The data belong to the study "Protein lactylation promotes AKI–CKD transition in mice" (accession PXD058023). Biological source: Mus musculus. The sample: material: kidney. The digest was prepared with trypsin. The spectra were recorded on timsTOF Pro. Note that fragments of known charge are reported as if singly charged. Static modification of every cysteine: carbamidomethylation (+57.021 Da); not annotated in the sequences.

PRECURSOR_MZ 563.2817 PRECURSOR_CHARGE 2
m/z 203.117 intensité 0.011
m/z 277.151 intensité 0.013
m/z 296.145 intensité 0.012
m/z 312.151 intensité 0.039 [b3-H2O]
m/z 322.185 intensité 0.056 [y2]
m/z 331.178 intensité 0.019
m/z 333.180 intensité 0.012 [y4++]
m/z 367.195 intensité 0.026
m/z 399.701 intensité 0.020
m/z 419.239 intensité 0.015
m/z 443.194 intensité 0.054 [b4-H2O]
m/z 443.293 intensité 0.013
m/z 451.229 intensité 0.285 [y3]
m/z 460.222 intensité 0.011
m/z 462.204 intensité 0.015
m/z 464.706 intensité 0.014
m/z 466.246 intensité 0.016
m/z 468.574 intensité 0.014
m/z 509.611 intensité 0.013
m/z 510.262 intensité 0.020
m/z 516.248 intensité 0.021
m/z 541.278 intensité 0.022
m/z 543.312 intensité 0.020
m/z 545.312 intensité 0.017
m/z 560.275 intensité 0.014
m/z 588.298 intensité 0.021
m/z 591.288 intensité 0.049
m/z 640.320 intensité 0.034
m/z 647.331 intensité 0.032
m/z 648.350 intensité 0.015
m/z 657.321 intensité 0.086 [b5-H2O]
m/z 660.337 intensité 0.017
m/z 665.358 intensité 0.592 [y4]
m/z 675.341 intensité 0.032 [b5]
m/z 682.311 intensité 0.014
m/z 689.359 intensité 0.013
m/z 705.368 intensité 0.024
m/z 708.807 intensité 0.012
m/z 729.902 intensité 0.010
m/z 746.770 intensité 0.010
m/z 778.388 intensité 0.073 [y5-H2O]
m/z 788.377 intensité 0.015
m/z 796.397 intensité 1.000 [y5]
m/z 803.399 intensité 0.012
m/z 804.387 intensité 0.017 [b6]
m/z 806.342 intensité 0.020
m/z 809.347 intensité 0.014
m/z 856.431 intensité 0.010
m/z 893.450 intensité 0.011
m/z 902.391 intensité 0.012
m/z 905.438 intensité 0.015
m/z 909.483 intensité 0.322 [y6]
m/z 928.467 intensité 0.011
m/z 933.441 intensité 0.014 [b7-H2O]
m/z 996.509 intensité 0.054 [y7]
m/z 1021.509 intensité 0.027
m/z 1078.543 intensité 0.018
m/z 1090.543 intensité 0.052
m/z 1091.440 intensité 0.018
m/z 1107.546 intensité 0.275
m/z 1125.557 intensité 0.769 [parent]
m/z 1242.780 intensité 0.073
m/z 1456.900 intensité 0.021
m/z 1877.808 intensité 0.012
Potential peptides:
  ESIMK(hib)EFR [fairly confident]
Modifications: hydroxyisobutyrylation on K5
Calculated mass: 1124.5536 Da
Error: -4.2 ppm
Bond coverage: 6 of 7
Observed mass: 1124.549 Da
Stretches of unproven order: F7-R8